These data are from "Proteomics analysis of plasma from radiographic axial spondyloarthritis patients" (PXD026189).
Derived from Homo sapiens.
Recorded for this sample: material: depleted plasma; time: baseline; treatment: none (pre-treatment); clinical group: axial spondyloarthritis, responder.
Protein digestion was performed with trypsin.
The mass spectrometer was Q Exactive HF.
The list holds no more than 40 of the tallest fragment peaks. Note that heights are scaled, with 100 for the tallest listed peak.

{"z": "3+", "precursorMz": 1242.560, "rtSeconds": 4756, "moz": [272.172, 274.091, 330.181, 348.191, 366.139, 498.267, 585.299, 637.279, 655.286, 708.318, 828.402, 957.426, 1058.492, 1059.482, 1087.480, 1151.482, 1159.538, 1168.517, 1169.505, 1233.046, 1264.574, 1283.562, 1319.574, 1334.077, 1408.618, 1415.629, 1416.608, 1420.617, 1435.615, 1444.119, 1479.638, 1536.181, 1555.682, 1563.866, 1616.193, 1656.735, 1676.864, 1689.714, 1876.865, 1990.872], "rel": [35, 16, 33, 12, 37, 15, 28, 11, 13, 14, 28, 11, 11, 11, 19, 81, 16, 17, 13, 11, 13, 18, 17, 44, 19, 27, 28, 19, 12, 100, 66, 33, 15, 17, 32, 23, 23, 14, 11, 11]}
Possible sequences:
1) LSFFC[+57.0215]LAGYTTESGRQEEQTTC[+57.0215]TTEGWSPEPR - confident, 99%
Modifications: carbamidomethylation on C5 and carbamidomethylation on C22
Formula: C159H237N43O57S2
Calculated monoisotopic mass: 3724.6410 Da
Intensity explained: 67%
Backbone bonds with an ion: 19 of 31
Neutral mass: 3724.658 Da
Order not fixed by the main ion series: L1-F3, S13-T20, G26-W27, P29-E30, P31-R32
Marked peaks: y25++ (1444.119) | y26++ (1479.638) | y23++ (1334.077) | y2 (272.172) | b3-H2O (330.181) | y27++ (1536.181) | y28++ (1616.193) | y7 (828.402) | y5 (585.299) | y24++ (1415.629) | y12 (1420.617) | y18-H2O++ (1087.480) | y22++ (1283.562) | y11 (1319.574) | y20++ (1168.517) | y10 (1159.538) | y4 (498.267) | y29++ (1689.714) | b5 (655.286) | b3 (348.191) | y25-NH3++ (1435.615) | y9 (1058.492) | b5-H2O (637.279) | y21++ (1233.046) | b9 (1059.482) | y8 (957.426)